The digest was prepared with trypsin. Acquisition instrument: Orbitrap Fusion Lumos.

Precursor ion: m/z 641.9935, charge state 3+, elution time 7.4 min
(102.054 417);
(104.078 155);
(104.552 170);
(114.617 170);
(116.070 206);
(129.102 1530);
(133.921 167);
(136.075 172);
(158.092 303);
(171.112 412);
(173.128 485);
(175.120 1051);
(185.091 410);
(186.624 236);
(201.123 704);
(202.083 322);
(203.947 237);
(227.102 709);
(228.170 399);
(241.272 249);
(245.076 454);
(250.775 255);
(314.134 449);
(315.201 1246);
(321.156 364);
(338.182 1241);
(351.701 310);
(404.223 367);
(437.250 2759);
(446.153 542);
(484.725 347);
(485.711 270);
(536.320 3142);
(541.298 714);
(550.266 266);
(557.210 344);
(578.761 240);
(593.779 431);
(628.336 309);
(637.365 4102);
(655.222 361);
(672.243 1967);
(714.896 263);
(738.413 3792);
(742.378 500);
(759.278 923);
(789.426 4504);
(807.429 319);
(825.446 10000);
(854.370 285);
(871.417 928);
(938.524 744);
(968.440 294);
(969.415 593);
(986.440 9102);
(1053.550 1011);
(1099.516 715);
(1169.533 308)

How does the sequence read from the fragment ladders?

With m/z 641.9935 and charge 3+, the precursor has a neutral mass of 1922.959 Da.

y series, read from the C-terminus, starting from water plus a proton (19.018):
y1 175.120: +156.102 = R
y2 338.182: +163.062 = Y
y3 437.250: +99.068 = V
y4 536.320: +99.070 = V
y5 637.365: +101.045 = T
y6 738.413: +101.048 = T
y7 825.446: +87.033 = S
y8 938.524: +113.078 = L/I
y9 1053.550: +115.026 = D
Spacing between the final y ion and MH+: 870.42 = a gap of unknown composition

Here is the b series, read from the N-terminus and starting from a proton (1.007):
b2 228.170: +227.163 = a mass that would fit K + V
b3 315.201: +87.031 = S
b5 541.298: +226.097 = a mass that would fit E + P
b6 628.336: +87.038 = S
b7 742.378: +114.042 = N
b8 871.417: +129.039 = E
b9 986.440: +115.023 = D
b10 1099.516: +113.076 = L/I

From these steps alone: (227.163 Da)S(226.097 Da)SNEDLSTTVVYR. I and L are not distinguished.

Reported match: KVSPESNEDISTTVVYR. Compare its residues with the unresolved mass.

Gap 227.163 -> KV (227.163)
Gap 226.097 -> PE (226.095)
The whole peptide comes to 1922.959 Da, against 1922.959 measured.

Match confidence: confident
Peak annotations: 102.05 = E immonium; 136.08 = Y immonium; 158.09 = y1-NH3; 173.13 = int(IS-CO); 175.12 = y1; 185.09 = int(SP); 201.12 = int(IS); 202.08 = int(SN); 227.10 = int(PE); 228.17 = b2; 245.08 = int(ED); 314.13 = int(SPE); 315.20 = b3; 321.16 = y2-NH3; 338.18 = y2; 404.22 = y7-H2O++; 437.25 = y3; 446.15 = int(SNED); 484.73 = b9-H2O++; 536.32 = y4; 541.30 = b5; 550.27 = b10++; 593.78 = b11++; 628.34 = b6; 637.37 = y5; 672.24 = int(PESNED); 738.41 = y6; 742.38 = b7; 807.43 = y7-H2O; 825.45 = y7; 871.42 = b8; 938.52 = y8; 968.44 = b9-H2O; 969.42 = b9-NH3; 986.44 = b9; 1053.55 = y9; 1099.52 = b10; 1169.53 = b11-NH3